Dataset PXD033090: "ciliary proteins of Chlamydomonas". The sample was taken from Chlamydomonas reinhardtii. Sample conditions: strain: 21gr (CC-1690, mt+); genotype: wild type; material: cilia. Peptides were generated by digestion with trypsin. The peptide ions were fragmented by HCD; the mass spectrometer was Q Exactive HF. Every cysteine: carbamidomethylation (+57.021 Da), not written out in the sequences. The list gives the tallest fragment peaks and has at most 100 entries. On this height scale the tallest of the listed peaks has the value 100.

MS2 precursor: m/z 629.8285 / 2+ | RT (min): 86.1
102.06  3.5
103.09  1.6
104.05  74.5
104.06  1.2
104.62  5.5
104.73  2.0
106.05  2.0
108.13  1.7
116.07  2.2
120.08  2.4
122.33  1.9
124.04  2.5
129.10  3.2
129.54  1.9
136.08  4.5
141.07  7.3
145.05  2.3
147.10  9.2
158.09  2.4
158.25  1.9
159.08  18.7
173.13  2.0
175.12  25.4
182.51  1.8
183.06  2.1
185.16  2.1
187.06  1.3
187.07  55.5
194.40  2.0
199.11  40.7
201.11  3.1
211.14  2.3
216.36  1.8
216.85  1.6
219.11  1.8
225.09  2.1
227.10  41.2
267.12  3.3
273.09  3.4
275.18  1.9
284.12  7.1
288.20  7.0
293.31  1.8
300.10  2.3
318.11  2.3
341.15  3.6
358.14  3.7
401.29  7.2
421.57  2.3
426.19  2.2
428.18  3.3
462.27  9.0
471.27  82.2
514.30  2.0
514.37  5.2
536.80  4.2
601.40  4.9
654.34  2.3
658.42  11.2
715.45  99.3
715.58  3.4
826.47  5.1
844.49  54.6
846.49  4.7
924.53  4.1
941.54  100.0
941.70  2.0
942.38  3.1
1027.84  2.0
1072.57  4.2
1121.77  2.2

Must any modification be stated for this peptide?
None to report.

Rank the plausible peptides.
GEMPEGGSILLR
Est. probability: 0.99

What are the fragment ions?
y1 175.12; y2 288.20; y3 401.29; y4 514.37; y5 601.40; y6 658.42; y7 715.45; y8 844.49; y9 941.54; y9++ 471.27; y10 1072.57; y10++ 536.80; b2 187.07; b3 318.11; y1-NH3 158.09; y8-H2O 826.47; y9-H2O++ 462.27; b3-H2O 300.10; a2 159.08; int PE-CO 199.11; int PE 227.10; int PEG 284.12; int PEGG 341.15; int EMP 358.14; int PEGGS 428.18; immonium E 102.06; immonium M 104.05

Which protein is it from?
Uncharacterized protein (CHLRE_09g400300v5, A0A2K3DCV9), residues 251 to 262.